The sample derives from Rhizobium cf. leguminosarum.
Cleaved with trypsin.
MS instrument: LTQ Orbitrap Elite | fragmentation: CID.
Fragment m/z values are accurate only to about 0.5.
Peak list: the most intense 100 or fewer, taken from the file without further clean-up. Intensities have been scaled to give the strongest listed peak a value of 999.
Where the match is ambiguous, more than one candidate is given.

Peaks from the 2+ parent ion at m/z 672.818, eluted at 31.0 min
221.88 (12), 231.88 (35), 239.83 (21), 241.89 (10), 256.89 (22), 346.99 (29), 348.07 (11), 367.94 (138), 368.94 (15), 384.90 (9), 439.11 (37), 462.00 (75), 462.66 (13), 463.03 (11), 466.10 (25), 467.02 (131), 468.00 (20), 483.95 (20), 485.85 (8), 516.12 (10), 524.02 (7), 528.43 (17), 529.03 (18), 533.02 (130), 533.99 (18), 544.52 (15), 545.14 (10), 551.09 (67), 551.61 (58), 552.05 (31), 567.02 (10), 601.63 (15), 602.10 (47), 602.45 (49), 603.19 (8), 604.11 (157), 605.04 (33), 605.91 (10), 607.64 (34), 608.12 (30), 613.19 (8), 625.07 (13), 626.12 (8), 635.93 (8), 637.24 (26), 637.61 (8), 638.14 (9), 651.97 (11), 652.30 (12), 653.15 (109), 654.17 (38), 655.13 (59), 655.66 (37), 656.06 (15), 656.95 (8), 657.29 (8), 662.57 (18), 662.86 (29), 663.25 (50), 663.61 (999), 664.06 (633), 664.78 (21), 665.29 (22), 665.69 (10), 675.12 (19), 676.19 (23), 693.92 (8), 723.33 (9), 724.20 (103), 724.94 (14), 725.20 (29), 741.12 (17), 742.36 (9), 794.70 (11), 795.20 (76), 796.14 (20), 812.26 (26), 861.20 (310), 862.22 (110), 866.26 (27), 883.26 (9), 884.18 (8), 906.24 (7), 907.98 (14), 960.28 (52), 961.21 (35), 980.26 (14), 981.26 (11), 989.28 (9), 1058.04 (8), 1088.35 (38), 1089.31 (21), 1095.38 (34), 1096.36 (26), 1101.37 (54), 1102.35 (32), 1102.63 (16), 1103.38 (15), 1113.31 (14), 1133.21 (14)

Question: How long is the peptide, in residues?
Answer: It contains 12 residues.

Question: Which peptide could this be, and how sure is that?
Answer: QQQVWAAADDGR, firm, 99%

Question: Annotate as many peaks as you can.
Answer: 231.88 is y2; 256.89 is b2; 346.99 is y3; 367.94 is b3-17; 368.94 is b3-17 M+1; 462.00 is y4; 466.10 is b4-18; 467.02 is b4-17; 468.00 is b4-17 M+1; 483.95 is b4; 533.02 is y5; 533.99 is y5 M+1; 604.11 is y6; 605.04 is y6 M+1; 653.15 is b5-17; 654.17 is b5-17 M+1; 663.61 is parent-18^2; 724.20 is b6-17; 795.20 is b7-17; 796.14 is b7-17 M+1; 812.26 is b7; 861.20 is y8; 862.22 is y8 M+1; 866.26 is b8-17; 960.28 is y9; 961.21 is y9 M+1; 1088.35 is y10; 1089.31 is y10 M+1; 1095.38 is b10-18